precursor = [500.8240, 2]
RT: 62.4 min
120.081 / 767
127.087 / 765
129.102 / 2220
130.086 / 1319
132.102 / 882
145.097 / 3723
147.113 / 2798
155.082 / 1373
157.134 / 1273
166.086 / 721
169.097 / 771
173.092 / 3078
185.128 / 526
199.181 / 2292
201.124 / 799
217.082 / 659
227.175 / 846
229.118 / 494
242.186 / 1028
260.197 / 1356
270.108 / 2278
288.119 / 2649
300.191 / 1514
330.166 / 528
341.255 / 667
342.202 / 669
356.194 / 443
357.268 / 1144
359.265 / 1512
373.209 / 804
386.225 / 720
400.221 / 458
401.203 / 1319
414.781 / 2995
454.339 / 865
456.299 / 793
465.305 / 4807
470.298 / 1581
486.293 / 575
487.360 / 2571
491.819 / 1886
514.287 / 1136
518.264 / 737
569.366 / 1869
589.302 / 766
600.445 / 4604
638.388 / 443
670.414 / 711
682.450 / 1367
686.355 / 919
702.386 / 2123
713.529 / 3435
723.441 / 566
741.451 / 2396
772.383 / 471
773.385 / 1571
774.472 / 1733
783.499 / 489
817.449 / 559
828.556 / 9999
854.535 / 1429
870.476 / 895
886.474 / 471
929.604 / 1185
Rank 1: ATDLLKVLK
Chance of being right: 0.99
Competing matches: none in contention
Modified residues: none
Chemical formula: C46H85N11O13
Calculated monoisotopic mass: 999.6328 Da
Share of listed intensity explained: 76%
Backbone bonds with an ion: 8 of 8
From protein: SH3 and multiple ankyrin repeat domains protein 3 (SHANK3, Q9BYB0)
Protein positions: 237-245
Neutral mass: 999.633 Da
Order not shown by the fragments: none
Annotation: 129.102: y1-H2O; 130.086: y1-NH3; 145.097: a2; 147.113: y1; 155.082: b2-H2O; 173.092: b2; 199.181: int LL-CO; 201.124: int DL-CO; 217.082: int TD; 227.175: int LL; 229.118: int DL; 242.186: y2-H2O; 260.197: y2; 270.108: b3-H2O; 288.119: b3; 330.166: int TDL; 341.255: y3-H2O; 342.202: int DLL; 357.268: y6^2; 359.265: y3; 373.209: a4; 401.203: b4; 414.781: y7^2; 454.339: int LLKV; 456.299: y8-H2O^2; 465.305: y8^2; 470.298: int DLLK; 486.293: a5; 487.360: y4; 491.819: precursor-H2O^2; 514.287: b5; 600.445: y5; 713.529: y6; 723.441: b7-H2O; 741.451: b7; 828.556: y7; 854.535: b8; 929.604: y8

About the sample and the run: Organism of origin: Homo sapiens. Sample details: extract: HLA-I bound peptides (immunoprecipitation). The spectra come from peptides that were not subjected to protease digestion. Instrument: Orbitrap Fusion Lumos, HCD.